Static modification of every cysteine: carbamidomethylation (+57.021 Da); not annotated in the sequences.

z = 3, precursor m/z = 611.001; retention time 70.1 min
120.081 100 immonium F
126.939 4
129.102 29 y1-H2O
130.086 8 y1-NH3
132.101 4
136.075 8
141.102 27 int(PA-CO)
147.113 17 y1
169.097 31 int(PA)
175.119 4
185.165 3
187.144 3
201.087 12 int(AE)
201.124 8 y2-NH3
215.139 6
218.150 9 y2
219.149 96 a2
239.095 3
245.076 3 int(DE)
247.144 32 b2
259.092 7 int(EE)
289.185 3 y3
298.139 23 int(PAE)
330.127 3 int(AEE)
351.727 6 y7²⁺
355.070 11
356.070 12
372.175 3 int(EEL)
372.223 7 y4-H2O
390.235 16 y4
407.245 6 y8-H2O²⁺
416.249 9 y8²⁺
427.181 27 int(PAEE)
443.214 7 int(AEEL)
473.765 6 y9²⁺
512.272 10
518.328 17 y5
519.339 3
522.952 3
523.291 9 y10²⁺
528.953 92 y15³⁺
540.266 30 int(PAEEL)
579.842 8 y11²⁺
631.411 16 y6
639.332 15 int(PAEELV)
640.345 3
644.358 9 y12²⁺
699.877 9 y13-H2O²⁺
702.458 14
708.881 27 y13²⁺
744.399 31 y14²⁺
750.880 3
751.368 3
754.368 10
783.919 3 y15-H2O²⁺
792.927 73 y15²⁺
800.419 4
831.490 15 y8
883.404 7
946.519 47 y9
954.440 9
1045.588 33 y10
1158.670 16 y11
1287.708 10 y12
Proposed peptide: VFPAEELVDEAIKTAAK
ID confidence: 99%
Mods: none | Elemental formula: C83H135N19O27 | Calculated mass: 1829.9775 Da | Share of listed intensity explained: 88% | Backbone bonds with an ion: 15 of 16 | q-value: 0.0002 | Measured neutral mass: 1829.981 Da

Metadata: Enzymatic digestion was performed using trypsin. Fragmentation technique: HCD.